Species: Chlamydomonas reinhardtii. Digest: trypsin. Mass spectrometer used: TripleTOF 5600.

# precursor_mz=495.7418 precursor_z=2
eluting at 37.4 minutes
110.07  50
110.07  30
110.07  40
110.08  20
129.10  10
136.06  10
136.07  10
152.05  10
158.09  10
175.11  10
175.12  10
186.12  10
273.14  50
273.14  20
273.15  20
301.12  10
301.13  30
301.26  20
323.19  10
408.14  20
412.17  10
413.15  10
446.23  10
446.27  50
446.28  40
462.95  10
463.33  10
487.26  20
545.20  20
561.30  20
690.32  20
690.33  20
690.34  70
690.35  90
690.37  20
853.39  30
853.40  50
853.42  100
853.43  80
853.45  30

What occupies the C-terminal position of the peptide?
Arginine, R.

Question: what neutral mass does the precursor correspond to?
Taking the proton mass 1.00728 off the m/z and then multiplying by 2 gives 989.469 Da.

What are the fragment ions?
175.12 = y1; 446.27 = y4; 561.30 = y5; 690.34 = y6; 853.40 = y7; 301.13 = b2; 545.20 = b4; 158.09 = y1-NH3; 412.17 = b3-H2O; 273.14 = a2; 110.07 = immonium H

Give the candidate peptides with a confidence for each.
HYEDLSAR, 99%

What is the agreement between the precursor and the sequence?
Computed m/z 495.7356, giving +12.5 ppm error.

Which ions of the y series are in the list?
y1, y4, y5, y6 and y7.

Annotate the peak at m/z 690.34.
m/z 690.34 is y6: the last 6 residues (EDLSAR), charge 1+.